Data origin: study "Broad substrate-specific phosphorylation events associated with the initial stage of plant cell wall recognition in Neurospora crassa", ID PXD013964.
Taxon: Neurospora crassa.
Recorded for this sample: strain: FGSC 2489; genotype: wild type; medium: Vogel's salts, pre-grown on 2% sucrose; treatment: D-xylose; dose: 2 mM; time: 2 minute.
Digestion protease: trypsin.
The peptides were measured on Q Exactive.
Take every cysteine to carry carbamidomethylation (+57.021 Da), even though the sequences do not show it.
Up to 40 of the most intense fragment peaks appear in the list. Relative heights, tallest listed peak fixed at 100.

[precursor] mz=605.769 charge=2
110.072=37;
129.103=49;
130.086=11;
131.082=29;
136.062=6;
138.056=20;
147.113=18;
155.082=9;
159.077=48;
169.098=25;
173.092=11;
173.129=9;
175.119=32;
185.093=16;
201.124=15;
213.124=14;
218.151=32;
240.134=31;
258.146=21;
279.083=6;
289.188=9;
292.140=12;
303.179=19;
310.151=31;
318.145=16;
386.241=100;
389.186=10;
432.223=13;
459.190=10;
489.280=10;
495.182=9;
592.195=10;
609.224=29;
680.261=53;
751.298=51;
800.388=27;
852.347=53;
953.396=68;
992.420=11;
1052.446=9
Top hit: SAVTTAANCCR (firm)
Mods: only the fixed ones; Chemical formula: C45H79N17O18S2; Explained intensity: 48%; Backbone bonds with an ion: 8 of 10; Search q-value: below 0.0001
Interpreted peaks: 131.082 -> a2 | 155.082 -> int. TA-H2O | 159.077 -> b2 | 173.092 -> int. TA | 173.129 -> int. VT-CO | 175.119 -> y1 | 201.124 -> int. VT | 240.134 -> b3-H2O | 258.146 -> b3 | 495.182 -> y3 | 592.195 -> y4-NH3 | 609.224 -> y4 | 680.261 -> y5 | 751.298 -> y6 | 852.347 -> y7 | 953.396 -> y8